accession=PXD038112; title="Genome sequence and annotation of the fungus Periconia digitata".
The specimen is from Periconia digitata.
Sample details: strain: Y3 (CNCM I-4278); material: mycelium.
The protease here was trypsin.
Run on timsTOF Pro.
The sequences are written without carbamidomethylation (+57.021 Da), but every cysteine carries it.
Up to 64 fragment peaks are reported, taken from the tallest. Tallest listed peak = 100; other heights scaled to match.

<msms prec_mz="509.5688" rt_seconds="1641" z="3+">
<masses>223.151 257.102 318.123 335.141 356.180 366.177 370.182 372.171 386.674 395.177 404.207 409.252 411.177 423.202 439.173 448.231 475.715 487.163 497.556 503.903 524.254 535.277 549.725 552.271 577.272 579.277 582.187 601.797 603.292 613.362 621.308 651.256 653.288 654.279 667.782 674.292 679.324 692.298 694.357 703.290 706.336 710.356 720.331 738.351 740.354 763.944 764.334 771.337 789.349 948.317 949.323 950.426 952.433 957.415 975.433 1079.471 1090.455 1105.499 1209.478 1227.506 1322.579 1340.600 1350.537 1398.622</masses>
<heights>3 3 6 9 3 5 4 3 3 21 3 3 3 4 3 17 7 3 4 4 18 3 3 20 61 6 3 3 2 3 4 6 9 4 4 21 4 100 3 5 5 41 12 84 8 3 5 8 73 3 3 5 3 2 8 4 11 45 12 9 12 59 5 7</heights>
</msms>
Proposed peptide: SVLHDWPDELCR
P(correct): 99%
Also possible: none found
PTMs: only the fixed ones | Chemical formula: C66H99N19O21S | Monoisotopic mass: 1525.6984 Da | Backbone bonds with an ion: 10 of 11 | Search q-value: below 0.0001 | Protein match: O-methyltransferase (PDIGIT_LOCUS7269, A0A9W4UE31) | Location: 312-323 | Taxon: Periconia digitata
Annotation: 692.30 y5, 738.35 b6, 789.35 y6, 577.27 y4, 1340.60 y10, 710.36 a6, 674.29 y5-H2O, 395.18 y6++, 552.27 b5, 448.23 y3, 1322.58 y10-H2O, 1209.48 y9-H2O, 720.33 y11++, 1090.46 y8, 335.14 y2, 1227.51 y9, 975.43 y7, 771.34 y6-H2O, 475.72 b8++, 318.12 y2-NH3, 950.43 b8, 366.18 internal LHD, 1079.47 b9, 503.90 p-NH3+++, 667.78 b11-H2O++, 386.67 y6-NH3++, 957.42 y7-H2O